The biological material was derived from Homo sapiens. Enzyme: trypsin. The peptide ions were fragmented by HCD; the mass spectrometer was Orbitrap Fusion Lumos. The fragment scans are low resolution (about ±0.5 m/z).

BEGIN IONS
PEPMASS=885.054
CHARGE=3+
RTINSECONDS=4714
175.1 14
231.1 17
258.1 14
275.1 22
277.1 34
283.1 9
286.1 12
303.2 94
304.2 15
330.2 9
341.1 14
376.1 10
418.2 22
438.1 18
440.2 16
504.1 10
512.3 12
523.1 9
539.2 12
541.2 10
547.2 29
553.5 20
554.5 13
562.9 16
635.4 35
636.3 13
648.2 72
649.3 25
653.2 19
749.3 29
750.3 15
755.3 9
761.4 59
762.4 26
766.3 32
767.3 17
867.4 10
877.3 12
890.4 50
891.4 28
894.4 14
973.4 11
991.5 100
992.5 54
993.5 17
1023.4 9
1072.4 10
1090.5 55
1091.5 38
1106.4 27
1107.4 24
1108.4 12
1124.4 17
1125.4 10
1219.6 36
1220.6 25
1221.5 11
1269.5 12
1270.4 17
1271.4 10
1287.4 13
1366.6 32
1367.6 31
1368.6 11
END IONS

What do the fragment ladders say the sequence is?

With m/z 885.054 and charge 3+, the precursor has a neutral mass of 2652.140 Da.

The y ladder begins at 19.018 (water plus a proton) and is read from the C-terminus:
y1 175.1: +156.1 = R
y2 303.2: +128.1 = K/Q
y3 418.2: +115.0 = D
y4 547.2: +129.0 = E
y5 648.2: +101.0 = T
y6 761.4: +113.2 = L/I
y7 890.4: +129.0 = E
y8 991.5: +101.1 = T
y9 1090.5: +99.0 = V
y10 1219.6: +129.1 = E
y11 1366.6: +147.0 = F
From the final y ion to the full peptide (MH+): 1286.5 = unidentified residues

b series | from N-terminus | start H+ (1.007):
b2 275.1: +274.1 = possibly C(+57.02) + N, or H + H (order not shown)
b3 438.1: +163.0 = Y
b4 539.2: +101.1 = T
b5 653.2: +114.0 = N
b6 766.3: +113.1 = L/I
b7 894.4: +128.1 = K/Q
b8 1023.4: +129.0 = E
b9 1124.4: +101.0 = T
b10 1287.4: +163.0 = Y

Reading, N- to C-terminus: (274.1 Da)YTNL(K/Q)ETYFEVTELTED(K/Q)R (unresolved stretches are given as masses). Leu and Ile weigh the same, so both are written L.

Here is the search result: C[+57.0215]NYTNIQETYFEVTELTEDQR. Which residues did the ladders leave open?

274.1 Da is C[+57.0215]N, whose residues add up to 274.074.
The peptide's calculated mass is 2652.165 Da.

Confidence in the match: high
Fragment ions: y1 175.1 | b2-NH3 258.1 | b2 275.1 | y2-NH3 286.1 | y2 303.2 | y3 418.2 | b3 438.1 | b4 539.2 | y4 547.2 | b10-H2O++ 635.4 | y5 648.2 | y5 iso1 649.3 | b5 653.2 | b6-NH3 749.3 | b6-NH3 iso1 750.3 | y6 761.4 | y6 iso1 762.4 | b6 766.3 | b6 iso1 767.3 | b7-NH3 877.3 | y7 890.4 | y7 iso1 891.4 | b7 894.4 | y8 991.5 | y8 iso1 992.5 | b8 1023.4 | y9 1090.5 | y9 iso1 1091.5 | b9-H2O 1106.4 | b9 1124.4 | b9 iso1 1125.4 | y10 1219.6 | y10 iso1 1220.6 | b10-H2O 1269.5 | b10-NH3 1270.4 | b10-NH3 iso1 1271.4 | b10 1287.4 | y11 1366.6 | y11 iso1 1367.6